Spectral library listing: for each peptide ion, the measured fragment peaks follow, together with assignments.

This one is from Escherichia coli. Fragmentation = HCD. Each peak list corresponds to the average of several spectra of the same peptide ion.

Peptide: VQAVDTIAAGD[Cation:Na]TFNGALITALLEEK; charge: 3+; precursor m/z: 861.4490
101.071, 69 (Q immonium)
117.102, 393
120.081, 328 (F immonium)
129.102, 177 (y1-18)
130.087, 122 (y1-17)
143.119, 83 (internal-AV-28)
147.113, 197 (y1)
171.113, 100 (internal-AV)
173.093, 67 (internal-TA)
175.119, 143
187.145, 100
194.081, 108
199.181, 79
200.140, 95 (a2)
211.108, 314 (b2-17)
217.082, 125 (internal-DT)
228.135, 999 (b2)
243.135, 82 (internal-LE)
258.145, 220 (y2-18)
268.167, 74
276.155, 234 (y2)
282.145, 89 (b3-17)
286.142, 93 (internal-AVD)
299.172, 624 (b3)
312.156, 96 (internal-DTI-18)
316.152, 75 (internal-VDT)
330.168, 75 (internal-DTI)
369.177, 119
387.189, 342 (y3-18)
405.198, 160 (y3)
518.283, 167 (y4)
631.372, 73 (y5)
702.408, 70 (y6)
803.473, 137
803.716, 67
846.076, 163
916.542, 82 (y8)
1063.511, 82 (b11)
1293.715, 84
1713.879, 104 (y16)
P(correct): 99%

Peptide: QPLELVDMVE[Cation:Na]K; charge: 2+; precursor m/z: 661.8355
120.081, 528
129.102, 823 (y1-18)
130.087, 825 (y1-17)
136.076, 322
147.113, 999 (y1)
155.082, 288
175.119, 474
180.114, 389
181.097, 273
183.150, 417 (internal-PL-28)
187.145, 499
201.123, 179
208.108, 929 (b2-18)
209.093, 309 (b2-17)
211.145, 213 (internal-PL)
215.140, 300
217.134, 280
240.135, 151
245.129, 180
258.145, 538
276.155, 209
294.182, 380
400.152, 192
450.238, 269 (b4-18)
451.219, 183 (b4-17)
528.247, 394 (y4)
563.321, 233 (b5-18)
588.784, 598
652.832, 760 (parent-18(2+))
742.341, 178 (y6)
777.419, 210 (b7-18)
800.382, 761
817.419, 246
855.422, 323 (y7)
931.425, 260
969.462, 325
984.472, 352 (y8)
1002.499, 357
1097.551, 581 (y9)
1131.542, 234
P(correct): 99%

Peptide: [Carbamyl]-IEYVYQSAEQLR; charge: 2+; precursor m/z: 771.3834
110.493, 25
110.502, 40
120.081, 38
129.102, 384 (a1)
136.076, 297 (Y immonium)
157.097, 461 (b1)
158.092, 22 (y1-17)
175.119, 208 (y1)
232.140, 97
235.144, 113 (internal-YV-28)
243.133, 93
263.139, 63 (internal-YV)
265.118, 60 (internal-EY-28)
275.103, 29 (internal-EY-18)
286.139, 894 (b2)
288.202, 77 (y2)
292.128, 52 (internal-YQ)
293.112, 88 (internal-EY)
298.211, 50
392.182, 41 (internal-EYV)
406.197, 34
416.261, 118 (y3)
421.208, 115 (a3)
427.253, 24
449.202, 577 (b3)
545.304, 122 (y4)
548.271, 169 (b4)
616.341, 148 (y5)
703.372, 417 (y6)
754.451, 36
813.422, 50 (y7-18)
814.406, 84 (y7-17)
831.430, 316 (y7)
959.453, 25
976.482, 28 (y8-18)
977.470, 52 (y8-17)
994.493, 999 (y8)
1093.561, 290 (y9)
1256.625, 134 (y10)
1385.670, 68 (y11)
P(correct): 99%